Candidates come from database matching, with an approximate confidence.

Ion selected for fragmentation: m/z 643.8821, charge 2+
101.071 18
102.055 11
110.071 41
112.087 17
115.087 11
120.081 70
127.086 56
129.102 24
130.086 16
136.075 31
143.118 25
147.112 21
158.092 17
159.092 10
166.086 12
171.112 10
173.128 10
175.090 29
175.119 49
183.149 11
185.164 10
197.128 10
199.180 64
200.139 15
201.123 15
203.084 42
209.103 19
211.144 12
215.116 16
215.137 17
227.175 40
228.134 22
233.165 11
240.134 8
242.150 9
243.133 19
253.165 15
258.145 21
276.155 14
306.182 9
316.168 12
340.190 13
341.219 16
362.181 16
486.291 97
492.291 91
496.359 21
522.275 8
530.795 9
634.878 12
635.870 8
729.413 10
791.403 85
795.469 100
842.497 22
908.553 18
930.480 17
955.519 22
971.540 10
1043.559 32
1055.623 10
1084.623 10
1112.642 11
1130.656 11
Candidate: IIIRPSDIFGR
Certainty: near certain, 99%
Modified residues: none
Chemical formula: C59H99N17O15
Error: -0.8 ppm
Bond coverage: 6 of 10
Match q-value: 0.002
Cleavage: one end was not made by the enzyme
Order not fixed by the main ion series: I3-R4, P5-D7
Identified fragments: 175.119 -> y1 +R, 492.291 -> y4 +IFG, 791.403 -> y7 +PSD, 530.795 -> y9++ +IR, 227.175 -> b2 +II, 496.359 -> b4 +IR, 795.469 -> b7 +PSD, 908.553 -> b8 +I, 1055.623 -> b9 +F, 1112.642 -> b10 +G, 158.092 -> y1-NH3, 215.116 -> y2-NH3, 362.181 -> y3-NH3, 930.480 -> y8-NH3, 1043.559 -> y9-NH3, 199.180 -> a2, 634.878 -> precursor-H2O++, 112.087 -> immonium R-NH3, 120.081 -> immonium F

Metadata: Sample species: Mus musculus. Conditions of this sample: genotype: wild type. The proteins were cleaved with trypsin. The spectra come from Q Exactive Plus, and fragmentation was by HCD.